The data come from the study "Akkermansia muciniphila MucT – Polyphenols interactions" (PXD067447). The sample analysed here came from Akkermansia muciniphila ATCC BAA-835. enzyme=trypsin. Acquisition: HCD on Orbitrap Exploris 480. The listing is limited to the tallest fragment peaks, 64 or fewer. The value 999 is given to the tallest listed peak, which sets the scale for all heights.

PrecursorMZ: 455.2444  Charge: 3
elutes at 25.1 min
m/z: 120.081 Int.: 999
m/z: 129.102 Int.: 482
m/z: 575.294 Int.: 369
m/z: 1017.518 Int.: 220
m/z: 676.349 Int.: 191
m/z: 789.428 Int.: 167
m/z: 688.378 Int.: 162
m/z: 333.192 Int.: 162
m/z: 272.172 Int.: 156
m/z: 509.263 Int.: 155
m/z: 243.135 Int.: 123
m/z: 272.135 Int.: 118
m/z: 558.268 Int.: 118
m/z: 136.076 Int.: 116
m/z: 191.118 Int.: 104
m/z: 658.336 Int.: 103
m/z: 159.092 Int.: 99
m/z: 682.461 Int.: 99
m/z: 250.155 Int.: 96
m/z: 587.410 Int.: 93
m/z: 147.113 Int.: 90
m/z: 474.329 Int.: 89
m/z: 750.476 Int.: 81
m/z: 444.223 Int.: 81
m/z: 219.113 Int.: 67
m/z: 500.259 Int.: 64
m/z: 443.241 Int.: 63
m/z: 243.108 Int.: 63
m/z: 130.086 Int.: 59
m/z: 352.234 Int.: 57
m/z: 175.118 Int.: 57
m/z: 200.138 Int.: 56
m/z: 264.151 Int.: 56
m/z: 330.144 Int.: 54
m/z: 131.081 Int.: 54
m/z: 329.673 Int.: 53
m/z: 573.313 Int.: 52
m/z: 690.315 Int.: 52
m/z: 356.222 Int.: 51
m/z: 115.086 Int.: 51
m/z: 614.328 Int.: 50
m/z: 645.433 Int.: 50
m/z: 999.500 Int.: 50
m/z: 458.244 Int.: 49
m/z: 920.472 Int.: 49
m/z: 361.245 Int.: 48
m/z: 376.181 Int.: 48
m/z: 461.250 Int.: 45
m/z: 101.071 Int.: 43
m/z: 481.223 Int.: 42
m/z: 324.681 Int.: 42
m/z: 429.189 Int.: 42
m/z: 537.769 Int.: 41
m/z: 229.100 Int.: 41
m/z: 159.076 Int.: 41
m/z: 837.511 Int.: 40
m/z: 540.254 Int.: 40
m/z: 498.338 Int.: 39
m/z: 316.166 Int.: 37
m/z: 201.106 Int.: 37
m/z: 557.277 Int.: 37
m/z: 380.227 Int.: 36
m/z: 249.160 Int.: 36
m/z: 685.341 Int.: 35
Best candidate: FAKPMTLNQWK
Estimated probability: 0.99
Modified residues: none | Calculated mass: 1362.7118 Da | Precursor mass error: -0.3 ppm | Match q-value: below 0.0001 | Protein match: PDZ domain-containing protein (Amuc_2107, B2UPN8) | Location: 332-342 | Species: Akkermansia muciniphila
Ion assignments:
120.08	F immonium
129.10	y1-H2O
1017.52	y8
676.35	b6
789.43	b7
688.38	y5
333.19	y2
509.26	y8^2
191.12	a2
658.34	b6-H2O
159.09	W immonium
147.11	y1
444.22	y3-NH3
219.11	b2
500.26	y8-H2O^2
443.24	b8-H2O^2
243.11	int. NQ
130.09	y1-NH3
200.14	int. AK
329.67	b6-H2O^2
573.31	y9^2
999.50	y8-H2O
458.24	int. KPMT
920.47	y7
461.25	y3
101.07	Q immonium
429.19	int. NQW
229.10	int. PM
316.17	y2-NH3
201.11	int. PM-CO
557.28	int. PMTLN
Another precursor seems to contribute: ASYIILTK, 2+, precursor 454.78. Ions: b2 159.08, y3 361.25, y4 474.33, y5 587.41, y6 750.48, y7 837.51